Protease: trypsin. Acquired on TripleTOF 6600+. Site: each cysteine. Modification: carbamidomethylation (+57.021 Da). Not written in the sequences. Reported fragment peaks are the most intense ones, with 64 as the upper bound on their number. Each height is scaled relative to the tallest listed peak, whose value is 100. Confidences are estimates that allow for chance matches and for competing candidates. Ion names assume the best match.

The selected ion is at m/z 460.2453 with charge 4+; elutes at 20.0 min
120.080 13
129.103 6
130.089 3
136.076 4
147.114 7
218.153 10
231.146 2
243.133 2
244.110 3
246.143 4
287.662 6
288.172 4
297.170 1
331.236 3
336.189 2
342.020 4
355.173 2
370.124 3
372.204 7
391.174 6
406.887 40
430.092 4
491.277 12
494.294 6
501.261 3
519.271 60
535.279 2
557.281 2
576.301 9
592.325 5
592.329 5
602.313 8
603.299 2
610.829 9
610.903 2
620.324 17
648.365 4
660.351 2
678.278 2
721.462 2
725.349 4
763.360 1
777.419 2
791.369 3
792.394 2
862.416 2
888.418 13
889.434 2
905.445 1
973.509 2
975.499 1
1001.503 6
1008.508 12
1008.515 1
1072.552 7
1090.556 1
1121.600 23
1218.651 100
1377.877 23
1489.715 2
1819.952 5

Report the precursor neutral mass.
1836.952 Da, which is the difference m/z − 1.00728 multiplied by 4.

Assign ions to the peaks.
{"1218.65": "y10", "519.27": "b4", "406.89": "y10^3", "1121.60": "y9", "620.32": "b5", "120.08": "F immonium", "1008.51": "y8", "491.28": "a4", "218.15": "y2", "602.31": "b5-H2O", "147.11": "y1", "372.20": "b3", "494.29": "y4", "129.10": "y1-H2O", "592.33": "a5", "136.08": "Y immonium", "130.09": "y1-NH3", "244.11": "internal WG", "331.24": "y3", "501.26": "b4-H2O", "355.17": "b3-NH3", "1489.72": "b12-H2O", "603.30": "b5-NH3", "660.35": "y11^2", "297.17": "b2-H2O"}

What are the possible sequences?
{"KWGFTPLNRDEYIAK": "99%"}